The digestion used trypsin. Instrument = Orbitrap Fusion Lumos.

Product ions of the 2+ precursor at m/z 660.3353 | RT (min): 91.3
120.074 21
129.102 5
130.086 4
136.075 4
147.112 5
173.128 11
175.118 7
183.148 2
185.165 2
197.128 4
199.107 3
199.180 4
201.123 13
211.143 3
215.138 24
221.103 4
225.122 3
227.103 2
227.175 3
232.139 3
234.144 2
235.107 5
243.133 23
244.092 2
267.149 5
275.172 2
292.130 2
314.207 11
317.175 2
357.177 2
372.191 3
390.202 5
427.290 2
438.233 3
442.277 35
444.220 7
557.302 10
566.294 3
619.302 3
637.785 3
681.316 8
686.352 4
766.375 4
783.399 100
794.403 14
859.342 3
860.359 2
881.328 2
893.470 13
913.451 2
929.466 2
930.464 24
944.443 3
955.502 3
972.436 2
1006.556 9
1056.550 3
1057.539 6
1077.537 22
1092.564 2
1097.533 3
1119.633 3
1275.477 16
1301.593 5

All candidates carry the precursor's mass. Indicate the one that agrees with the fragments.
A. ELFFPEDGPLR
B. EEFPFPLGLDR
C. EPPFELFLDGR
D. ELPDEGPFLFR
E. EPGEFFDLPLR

The answer is A.

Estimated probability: 99%
Peak identities:
y7 783.399
y4 442.277
a2 215.138
y8 930.464
b2 243.133
y9 1077.537
y5 557.302
y1 175.118
b3 390.202
y6 686.352
y7-NH3 766.375
b3-H2O 372.191
b2-H2O 225.122
internal PL 211.143
internal PE-CO 199.107
internal PL-CO 183.148
internal PE 227.103
Likely interfering peptide: SILLVLDQYQK (2+), giving y1 147.112, b2 201.123, y2 275.172, b3 314.207, b4 427.290, y3 438.233, y4 566.294, y5 681.316, y6 794.403, y7 893.470, y8 1006.556, y9 1119.633